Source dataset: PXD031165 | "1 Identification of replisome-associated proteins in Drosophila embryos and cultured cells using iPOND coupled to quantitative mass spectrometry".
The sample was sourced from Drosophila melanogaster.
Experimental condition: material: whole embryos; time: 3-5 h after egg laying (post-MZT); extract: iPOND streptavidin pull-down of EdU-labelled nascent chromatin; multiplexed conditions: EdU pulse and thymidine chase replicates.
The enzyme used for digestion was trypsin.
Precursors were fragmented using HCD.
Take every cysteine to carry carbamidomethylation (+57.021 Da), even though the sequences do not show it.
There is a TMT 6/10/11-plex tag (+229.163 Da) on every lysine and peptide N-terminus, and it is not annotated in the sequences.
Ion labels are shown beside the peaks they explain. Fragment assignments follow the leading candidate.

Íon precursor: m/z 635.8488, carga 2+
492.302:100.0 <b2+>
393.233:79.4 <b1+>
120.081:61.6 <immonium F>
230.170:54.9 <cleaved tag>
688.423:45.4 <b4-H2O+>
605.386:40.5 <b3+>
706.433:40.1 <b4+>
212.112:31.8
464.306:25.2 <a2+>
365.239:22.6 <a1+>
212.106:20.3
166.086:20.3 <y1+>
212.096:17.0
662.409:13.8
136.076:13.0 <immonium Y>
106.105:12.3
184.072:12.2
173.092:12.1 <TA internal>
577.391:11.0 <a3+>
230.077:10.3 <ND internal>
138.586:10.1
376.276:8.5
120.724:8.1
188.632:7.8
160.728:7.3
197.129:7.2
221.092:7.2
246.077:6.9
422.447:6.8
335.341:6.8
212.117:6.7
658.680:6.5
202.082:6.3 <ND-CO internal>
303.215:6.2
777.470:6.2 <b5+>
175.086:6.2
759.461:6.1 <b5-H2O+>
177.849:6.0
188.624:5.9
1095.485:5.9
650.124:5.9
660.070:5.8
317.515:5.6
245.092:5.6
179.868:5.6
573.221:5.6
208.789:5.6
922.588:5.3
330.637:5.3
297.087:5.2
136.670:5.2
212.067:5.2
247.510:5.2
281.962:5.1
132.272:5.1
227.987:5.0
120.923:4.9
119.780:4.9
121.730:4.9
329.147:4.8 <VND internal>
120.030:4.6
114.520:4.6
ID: YVITAVNDF
Posterior probability: 99%
Not ruled out: none
Mods: only the fixed ones
Calculated monoisotopic mass: 1269.6808 Da
Precursor mass error: +1.8 ppm
Bond coverage: 6 of 8
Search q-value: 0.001
Protein: BRWD3 (BRWD3, Q9VC96)
Cleavage: one end was not made by the enzyme